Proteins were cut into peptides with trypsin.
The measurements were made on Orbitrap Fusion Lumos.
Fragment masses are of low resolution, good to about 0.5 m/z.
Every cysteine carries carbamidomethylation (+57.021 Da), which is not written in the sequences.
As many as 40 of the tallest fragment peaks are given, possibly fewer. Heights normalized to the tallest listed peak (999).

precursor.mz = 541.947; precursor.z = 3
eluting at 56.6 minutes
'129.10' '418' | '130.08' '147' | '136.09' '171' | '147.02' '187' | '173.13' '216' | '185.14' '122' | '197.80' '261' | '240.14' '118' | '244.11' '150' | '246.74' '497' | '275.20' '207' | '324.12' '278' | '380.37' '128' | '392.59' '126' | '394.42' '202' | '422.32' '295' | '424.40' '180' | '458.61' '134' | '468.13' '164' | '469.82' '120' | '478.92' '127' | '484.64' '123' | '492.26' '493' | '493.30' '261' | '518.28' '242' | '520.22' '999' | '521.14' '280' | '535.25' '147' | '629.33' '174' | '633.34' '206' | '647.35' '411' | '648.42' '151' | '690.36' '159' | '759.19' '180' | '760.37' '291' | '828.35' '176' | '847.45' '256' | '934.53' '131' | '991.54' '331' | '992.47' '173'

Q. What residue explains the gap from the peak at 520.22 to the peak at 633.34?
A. A residue mass of 113.08, that of leucine or isoleucine (L/I), matches the observed gap of 113.12.

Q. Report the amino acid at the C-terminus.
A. That is lysine (K).

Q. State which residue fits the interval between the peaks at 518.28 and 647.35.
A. Gap: 129.07 | Match: glutamate (E) | Residue mass: 129.04

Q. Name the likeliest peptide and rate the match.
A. RS[+79.9663]PVIGSSLENEKK - 0.99

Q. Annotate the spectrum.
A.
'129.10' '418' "a_1 or y_1-H2O" | '130.08' '147' "unassigned" | '136.09' '171' "unassigned" | '147.02' '187' "y_1" | '173.13' '216' "unassigned" | '185.14' '122' "unassigned" | '197.80' '261' "unassigned" | '240.14' '118' "unassigned" | '244.11' '150' "unassigned" | '246.74' '497' "unassigned" | '275.20' '207' "y_2" | '324.12' '278' "b_2" | '380.37' '128' "b_7-H2O^2+" | '392.59' '126' "unassigned" | '394.42' '202' "unassigned" | '422.32' '295' "b_4-H3PO4" | '424.40' '180' "y_7^2+" | '458.61' '134' "unassigned" | '468.13' '164' "y_8^2+" | '469.82' '120' "unassigned" | '478.92' '127' "unassigned" | '484.64' '123' "unassigned" | '492.26' '493' "a_4" | '493.30' '261' "unassigned" | '518.28' '242' "y_4" | '520.22' '999' "b_4" | '521.14' '280' "b_4 M+1" | '535.25' '147' "unassigned" | '629.33' '174' "y_5-H2O" | '633.34' '206' "b_5" | '647.35' '411' "y_5" | '648.42' '151' "y_5 M+1" | '690.36' '159' "b_6" | '759.19' '180' "unassigned" | '760.37' '291' "y_6" | '828.35' '176' "unassigned" | '847.45' '256' "y_7" | '934.53' '131' "y_8" | '991.54' '331' "y_9" | '992.47' '173' "y_9 M+1"